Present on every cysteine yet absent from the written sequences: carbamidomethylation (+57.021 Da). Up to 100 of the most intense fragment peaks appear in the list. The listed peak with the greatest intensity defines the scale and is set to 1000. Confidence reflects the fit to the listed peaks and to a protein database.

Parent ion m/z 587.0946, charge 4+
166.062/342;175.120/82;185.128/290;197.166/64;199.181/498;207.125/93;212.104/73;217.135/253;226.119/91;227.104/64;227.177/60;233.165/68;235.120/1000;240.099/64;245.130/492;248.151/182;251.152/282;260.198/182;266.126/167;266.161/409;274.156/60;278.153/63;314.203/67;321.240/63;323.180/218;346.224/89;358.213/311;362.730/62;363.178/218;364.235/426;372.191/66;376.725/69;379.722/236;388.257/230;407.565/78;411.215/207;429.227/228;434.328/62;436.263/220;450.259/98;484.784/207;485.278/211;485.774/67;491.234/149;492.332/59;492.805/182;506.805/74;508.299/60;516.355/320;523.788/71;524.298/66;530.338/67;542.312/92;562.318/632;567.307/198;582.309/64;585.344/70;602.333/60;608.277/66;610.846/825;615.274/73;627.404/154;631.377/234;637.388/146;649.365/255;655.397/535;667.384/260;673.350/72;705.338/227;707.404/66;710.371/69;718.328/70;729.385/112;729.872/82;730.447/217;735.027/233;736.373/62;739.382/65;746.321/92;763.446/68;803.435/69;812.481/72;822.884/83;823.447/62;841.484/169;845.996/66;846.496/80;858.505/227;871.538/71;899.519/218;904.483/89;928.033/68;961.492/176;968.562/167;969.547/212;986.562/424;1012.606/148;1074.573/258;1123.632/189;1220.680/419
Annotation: 260.198 (y2), 388.257 (y4), 516.355 (y5), 631.377 (y6), 730.447 (y7), 858.505 (y8), 986.562 (y9), 1123.632 (y10), 562.318 (y10^2), 1220.680 (y11), 610.846 (y11^2), 407.565 (y11^3), 667.384 (y12^2), 845.996 (y15^2), 227.177 (b2), 364.235 (b3), 492.332 (b4), 655.397 (b5), 376.725 (b6^2), 899.519 (b7), 450.259 (b7^2), 1012.606 (b8), 506.805 (b8^2), 314.203 (y3-NH3), 841.484 (y8-NH3), 968.562 (y9-H2O), 969.547 (y9-NH3), 484.784 (y9-H2O^2), 485.278 (y9-NH3^2), 602.333 (y11-NH3^2), 346.224 (b3-H2O), 637.388 (b5-H2O), 199.181 (a2), 627.404 (a5), 185.128 (int(AI)), 207.125 (int(PH-CO)), 217.135 (int(PF-CO)), 235.120 (int(PH)), 245.130 (int(PF)), 251.152 (int(LH)), 266.126 (int(HQ)), 266.161 (int(HK)), 358.213 (int(PFI)), 363.178 (int(PHQ)), 372.191 (int(DKGA)), 429.227 (int(HKY)), 542.312 (int(LHKY)), 705.338 (int(PHQQVD)), 846.496 (y15^2 iso1)
Likeliest peptide: LLHKYPFILPHQQVDKGAIK
ID confidence: 99%
Neutral mass: 2344.349 Da | Residues the ladder does not order: G17-A18, I19-K20

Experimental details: Species: Homo sapiens. Conditions of this sample: material: cultured colon cancer cells; method: Q Exactive LC-MS/MS. enzyme=trypsin. Fragmentation mode: HCD.